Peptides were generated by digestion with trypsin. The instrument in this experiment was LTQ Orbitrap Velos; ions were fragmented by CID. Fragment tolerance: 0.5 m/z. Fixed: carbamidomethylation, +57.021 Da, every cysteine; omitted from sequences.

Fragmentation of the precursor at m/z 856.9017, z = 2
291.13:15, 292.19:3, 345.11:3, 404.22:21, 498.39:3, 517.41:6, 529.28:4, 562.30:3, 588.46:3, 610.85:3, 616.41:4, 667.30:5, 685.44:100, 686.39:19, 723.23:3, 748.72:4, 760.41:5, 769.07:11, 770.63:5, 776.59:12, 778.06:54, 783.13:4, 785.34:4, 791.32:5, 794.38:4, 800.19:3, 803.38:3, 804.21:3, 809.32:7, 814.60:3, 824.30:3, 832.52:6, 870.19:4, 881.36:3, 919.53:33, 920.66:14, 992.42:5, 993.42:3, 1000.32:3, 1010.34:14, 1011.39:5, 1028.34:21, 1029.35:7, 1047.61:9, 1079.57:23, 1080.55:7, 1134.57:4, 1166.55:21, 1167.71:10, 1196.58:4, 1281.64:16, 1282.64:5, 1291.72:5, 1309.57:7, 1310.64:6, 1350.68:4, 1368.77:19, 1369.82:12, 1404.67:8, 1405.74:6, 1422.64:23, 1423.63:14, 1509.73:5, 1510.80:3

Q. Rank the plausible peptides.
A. SAWSDSCSFPALISGK
How sure: very high

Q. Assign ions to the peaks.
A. {"y7": 685.44, "y14++": 778.06, "y9": 919.53, "b13": 1422.64, "y10": 1079.57, "b9": 1028.34, "y4": 404.22, "y11": 1166.55, "y13": 1368.77, "y7 isotope": 686.39, "y12": 1281.64, "y3": 291.13, "b9-H2O": 1010.34, "y9 isotope": 920.66, "b13 isotope": 1423.63, "y13 isotope": 1369.82, "y14-H2O++": 769.07, "y11 isotope": 1167.71, "b13-H2O": 1404.67, "b12": 1309.57, "b9 isotope": 1029.35, "y10 isotope": 1080.55, "b12 isotope": 1310.64, "y5": 517.41, "b13-H2O isotope": 1405.74, "y8": 832.52, "y12 isotope": 1282.64, "b14": 1509.73, "b7": 794.38, "y13-H2O": 1350.68, "b11": 1196.58, "b5-H2O": 529.28, "b8": 881.36, "y8-H2O": 814.60, "y6": 588.46, "b3": 345.11, "b14 isotope": 1510.80}

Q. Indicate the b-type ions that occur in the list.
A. b3, b7, b8, b9, b11, b12, b13 and b14.

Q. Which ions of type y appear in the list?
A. y3, y4, y5, y6, y7, y8, y9, y10, y11, y12, y13 and y14.